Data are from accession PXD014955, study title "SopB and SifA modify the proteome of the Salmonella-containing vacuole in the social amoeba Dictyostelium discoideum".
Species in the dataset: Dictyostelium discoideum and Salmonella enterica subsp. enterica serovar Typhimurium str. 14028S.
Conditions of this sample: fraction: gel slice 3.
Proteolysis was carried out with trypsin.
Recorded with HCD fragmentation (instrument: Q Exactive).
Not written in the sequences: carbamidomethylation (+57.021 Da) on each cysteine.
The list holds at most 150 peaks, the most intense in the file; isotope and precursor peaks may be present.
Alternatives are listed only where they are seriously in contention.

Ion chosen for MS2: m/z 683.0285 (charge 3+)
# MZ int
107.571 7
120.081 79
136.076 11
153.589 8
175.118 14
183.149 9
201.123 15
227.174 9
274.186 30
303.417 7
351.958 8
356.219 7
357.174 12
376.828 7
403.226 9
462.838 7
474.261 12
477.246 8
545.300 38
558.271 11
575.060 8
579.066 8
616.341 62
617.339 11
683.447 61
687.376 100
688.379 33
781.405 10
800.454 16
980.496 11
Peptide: VEQLDTIATEFIAAAAEVR
Conf.: 99%
PTMs: none; Mass error: +0.2 ppm; Bonds covered: 9 of 18; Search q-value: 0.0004; Protein's organism: Dictyostelium discoideum; Precursor neutral mass: 2046.064 Da; Order not fixed by the main ion series: V1-Q3, L4-F11
Fragment ions:
imm(F) 120.081
y1 175.118
a2 201.123
y2 274.186
b3 357.174
y3 403.226
y4 474.261
y5 545.300
y6 616.341
y6 13C 617.339
y7 687.376
y7 13C 688.379
b7-H2O 781.405
y8 800.454